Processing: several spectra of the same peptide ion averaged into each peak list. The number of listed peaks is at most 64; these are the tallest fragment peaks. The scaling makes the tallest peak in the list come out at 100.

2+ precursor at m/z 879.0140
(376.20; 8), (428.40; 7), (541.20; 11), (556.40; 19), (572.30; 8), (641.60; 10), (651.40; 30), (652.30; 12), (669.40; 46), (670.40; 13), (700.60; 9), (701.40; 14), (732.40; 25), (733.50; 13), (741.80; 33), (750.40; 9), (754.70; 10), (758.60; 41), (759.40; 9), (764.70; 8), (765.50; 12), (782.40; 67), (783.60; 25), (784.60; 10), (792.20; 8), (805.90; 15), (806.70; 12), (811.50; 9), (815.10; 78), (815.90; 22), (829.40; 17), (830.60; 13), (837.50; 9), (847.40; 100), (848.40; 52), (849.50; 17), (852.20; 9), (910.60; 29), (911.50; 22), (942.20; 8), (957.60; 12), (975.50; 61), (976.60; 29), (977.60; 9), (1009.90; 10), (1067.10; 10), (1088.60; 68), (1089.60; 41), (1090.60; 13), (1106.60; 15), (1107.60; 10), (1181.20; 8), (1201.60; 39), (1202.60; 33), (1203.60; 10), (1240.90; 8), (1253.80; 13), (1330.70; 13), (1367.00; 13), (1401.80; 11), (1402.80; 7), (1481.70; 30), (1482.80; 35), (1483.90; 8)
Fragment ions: 556.40 is b5 | 651.40 is y5 or b6-H2O | 669.40 is b6 | 670.40 is b6 iso1 | 701.40 is y12++ | 741.80 is b13++ | 750.40 is y6 | 758.60 is y13++ | 765.50 is b7-NH3 | 782.40 is b7 | 783.60 is b7 iso1 | 805.90 is b14++ or y14-H2O++ | 815.10 is y14++ | 829.40 is y7-H2O | 847.40 is y7 | 848.40 is y7 iso1 | 910.60 is b8 | 911.50 is b8 iso1 | 957.60 is y8-H2O | 975.50 is y8 | 976.60 is y8 iso1 | 1088.60 is y9 | 1089.60 is y9 iso1 | 1106.60 is b10 | 1107.60 is b10 iso1 | 1201.60 is y10 | 1202.60 is y10 iso1 | 1253.80 is b11 | 1330.70 is y11 | 1367.00 is b12 | 1401.80 is y12 | 1402.80 is y12 iso1 | 1481.70 is b13
Assignment: KLNAEIIKPVFLDEK
Posterior probability: 0.99
Lower-ranked matches: none
PTMs: none; Formula: C82H137N19O23; Intensity explained: 74%; Bond coverage: 13 of 14

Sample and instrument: The sample under study is from Escherichia coli. The fragments were produced by CID. Fragment masses are of low resolution, good to about 0.5 m/z.